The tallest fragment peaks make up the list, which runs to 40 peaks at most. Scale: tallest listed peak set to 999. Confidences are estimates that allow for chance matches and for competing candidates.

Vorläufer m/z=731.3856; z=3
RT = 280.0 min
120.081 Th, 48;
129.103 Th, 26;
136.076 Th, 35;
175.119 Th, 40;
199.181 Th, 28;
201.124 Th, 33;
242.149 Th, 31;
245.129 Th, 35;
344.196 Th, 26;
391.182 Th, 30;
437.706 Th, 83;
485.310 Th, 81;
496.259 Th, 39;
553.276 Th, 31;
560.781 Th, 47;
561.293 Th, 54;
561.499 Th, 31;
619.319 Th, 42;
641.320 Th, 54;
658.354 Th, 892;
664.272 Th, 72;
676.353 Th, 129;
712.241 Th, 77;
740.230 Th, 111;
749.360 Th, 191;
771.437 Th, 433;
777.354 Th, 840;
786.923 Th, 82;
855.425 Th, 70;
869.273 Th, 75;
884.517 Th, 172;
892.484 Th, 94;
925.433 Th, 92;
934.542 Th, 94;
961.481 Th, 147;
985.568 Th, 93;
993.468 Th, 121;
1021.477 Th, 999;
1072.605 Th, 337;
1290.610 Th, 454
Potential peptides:
1) RDW[+31.9898]SSLPFVSTLLPSGLER [leaning]
Peaks accounted for: {"120.081": "immonium F", "175.119": "y1", "201.124": "int SL", "245.129": "int PF", "344.196": "int PFV", "437.706": "b7^2", "560.781": "b9^2", "561.293": "y5", "641.320": "y6-NH3", "658.354": "y6", "664.272": "b5", "749.360": "a6", "771.437": "y7", "777.354": "b6", "884.517": "y8", "985.568": "y9", "1021.477": "b8", "1072.605": "y10", "1290.610": "b11-H2O"}

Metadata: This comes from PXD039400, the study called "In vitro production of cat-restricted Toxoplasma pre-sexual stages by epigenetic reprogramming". Species in the dataset: Homo sapiens and Toxoplasma gondii RH. Recorded for this sample: strain: RH AP2XII-1 mAID / AP2XI-2 mAID; material: infected human foreskin fibroblast cells; genotype: AP2XII-1 and AP2XI-2 conditional double knockdown (auxin-inducible degron); treatment: indole-3-acetic acid (AP2 depletion); time: 48 h; medium: DMEM with 10% fetal bovine serum. Protease: trypsin. The data come from Q Exactive HF.